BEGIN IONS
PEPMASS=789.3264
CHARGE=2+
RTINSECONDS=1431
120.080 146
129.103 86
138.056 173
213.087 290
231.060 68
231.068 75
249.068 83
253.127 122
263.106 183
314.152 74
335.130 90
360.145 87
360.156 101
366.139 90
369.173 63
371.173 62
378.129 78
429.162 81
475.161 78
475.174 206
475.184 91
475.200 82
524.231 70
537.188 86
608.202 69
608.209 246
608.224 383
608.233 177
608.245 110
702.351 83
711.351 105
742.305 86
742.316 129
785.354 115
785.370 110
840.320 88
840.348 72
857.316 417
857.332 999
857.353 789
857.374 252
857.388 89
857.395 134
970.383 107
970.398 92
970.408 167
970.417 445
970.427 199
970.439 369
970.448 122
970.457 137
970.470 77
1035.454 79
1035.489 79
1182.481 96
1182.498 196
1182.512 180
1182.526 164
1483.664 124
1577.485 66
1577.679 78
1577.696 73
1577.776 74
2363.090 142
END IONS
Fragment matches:
- y2 +DD, 249.068
- y5 +PDF, 608.224
- b6, 742.316
- b7 +D, 857.332
- b8 +I, 970.427
- b10 +PD, 1182.512
- y2-18, 231.060
- y3-18, 378.129
- b7-17, 840.320
- internal-PDF, 360.156
- internal-PDFD, 475.184
- imm F, 120.080
Likeliest peptide: RGYSYDDIPDFDD
Estimated probability: 0.90
Alternative assignments: none found
PTMs: none | Formula: C69H92N16O27 | Monoisotopic mass: 1576.6318 Da | Mass error: +4.1 ppm | Explained intensity: 25% | Bond coverage: 5 of 12 | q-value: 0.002 | Protein match: Transmembrane protein 230 (TMEM230, Q96A57)

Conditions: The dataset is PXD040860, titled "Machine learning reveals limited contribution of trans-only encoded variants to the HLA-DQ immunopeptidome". Source species: Homo sapiens. Experimental condition: run type: fraction series; strain: IHW09084; material: HLA-homozygous B lymphoblastoid cells; medium: RPMI with 15% fetal bovine serum and sodium pyruvate; extract: HLA-DQ-bound peptides (SPVL3 antibody affinity eluate); fraction: RP-HPLC fraction 22. Proteolytic digestion was not part of the sample preparation. Recorded on TripleTOF 5600.